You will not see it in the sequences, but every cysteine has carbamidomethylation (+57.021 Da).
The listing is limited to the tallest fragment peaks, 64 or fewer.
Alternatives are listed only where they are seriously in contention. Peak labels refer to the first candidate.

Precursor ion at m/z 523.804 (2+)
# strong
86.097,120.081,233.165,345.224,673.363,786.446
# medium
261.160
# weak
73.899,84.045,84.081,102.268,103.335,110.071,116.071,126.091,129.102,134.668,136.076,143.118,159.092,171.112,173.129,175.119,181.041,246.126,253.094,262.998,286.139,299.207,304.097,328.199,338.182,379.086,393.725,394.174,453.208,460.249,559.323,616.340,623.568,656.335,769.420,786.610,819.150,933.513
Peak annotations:
m/z 175.12: y1 +R
m/z 345.22: y2 +K(+42.01)
m/z 460.25: y3 +D
m/z 559.32: y4 +V
m/z 616.34: y5 +G
m/z 673.36: y6 +G
m/z 786.45: y7 +L
m/z 393.73: y7++
m/z 933.51: y8 +F
m/z 261.16: b2 +IF
m/z 328.20: y2-NH3
m/z 656.34: y6-NH3
m/z 769.42: y7-NH3
m/z 233.17: a2
m/z 171.11: internal-LG
m/z 286.14: internal-DK(+42.01)
m/z 86.10: Imm-L/I
m/z 120.08: Imm-F
m/z 126.09: Imm-K(ac)-NH3
m/z 143.12: Imm-K(ac)
Putative peptide: IFLGGVDK(+42.01)R [confident, 99%]
Modified residues: acetylation on K8; Elemental formula: C48H79N13O13; Calculated monoisotopic mass: 1045.5920 Da; Intensity explained: 90%; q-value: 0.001; Protein match: ADP/ATP translocase 2 (Slc25a5, P51881); Organism: Mus musculus; Observed mass: 1045.593 Da; Stretches of unproven order: none

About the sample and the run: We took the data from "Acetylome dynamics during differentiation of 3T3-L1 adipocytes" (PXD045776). Source species: Mus musculus. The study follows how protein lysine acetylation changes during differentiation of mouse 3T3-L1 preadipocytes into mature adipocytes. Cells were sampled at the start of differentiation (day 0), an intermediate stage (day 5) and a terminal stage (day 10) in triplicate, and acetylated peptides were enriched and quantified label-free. The sample was digested using trypsin. Mass spectrometer: Q Exactive HF.